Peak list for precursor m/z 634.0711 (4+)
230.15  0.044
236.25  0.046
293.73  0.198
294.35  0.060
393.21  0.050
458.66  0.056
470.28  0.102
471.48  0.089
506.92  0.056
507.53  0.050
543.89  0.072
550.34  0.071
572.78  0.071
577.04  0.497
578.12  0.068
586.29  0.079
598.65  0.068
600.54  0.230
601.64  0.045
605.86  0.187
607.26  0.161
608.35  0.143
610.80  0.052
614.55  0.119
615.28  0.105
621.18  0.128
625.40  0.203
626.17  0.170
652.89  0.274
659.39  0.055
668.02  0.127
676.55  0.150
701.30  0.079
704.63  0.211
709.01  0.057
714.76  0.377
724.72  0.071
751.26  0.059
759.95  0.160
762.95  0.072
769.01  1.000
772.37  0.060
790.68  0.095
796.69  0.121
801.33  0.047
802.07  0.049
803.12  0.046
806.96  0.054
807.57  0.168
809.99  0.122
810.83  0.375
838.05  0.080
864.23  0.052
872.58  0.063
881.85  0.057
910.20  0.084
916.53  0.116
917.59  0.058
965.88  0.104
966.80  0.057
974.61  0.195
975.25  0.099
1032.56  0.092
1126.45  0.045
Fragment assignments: 236.25 y4^2, 586.29 y5, 293.73 y5^2, 701.30 y6, 916.53 y9, 543.89 y11^2, 600.54 y12^2, 704.63 y14^2, 470.28 y14^3, 910.20 y18^2, 607.26 y18^3, 652.89 y19^3, 676.55 y20^3, 714.76 y21^3, 230.15 b2, 393.21 b3, 1126.45 b10, 668.02 b12^2, 838.05 b16^2, 974.61 b19^2, 796.69 b23^3, 917.59 y9 13C
What it could be:
1. NDYNAHGLLQHALAVGSADDRPAK [99%]
Modifications: none
Calculated monoisotopic mass: 2532.2469 Da
Precursor mass error: +3.3 ppm
Observed mass: 2532.255 Da

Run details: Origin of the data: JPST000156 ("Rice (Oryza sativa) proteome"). Species: Oryza sativa. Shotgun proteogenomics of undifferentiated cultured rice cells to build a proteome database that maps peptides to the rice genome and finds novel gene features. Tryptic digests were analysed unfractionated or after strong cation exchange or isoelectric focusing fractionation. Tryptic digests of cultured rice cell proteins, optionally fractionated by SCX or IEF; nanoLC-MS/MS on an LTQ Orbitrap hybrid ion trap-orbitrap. Recorded for this sample: material: undifferentiated cultured cells; extract: tryptic digest; fraction: IEF fraction 4. Protease: trypsin. Run on LTQ Orbitrap. Fragment m/z values are accurate only to about 0.5.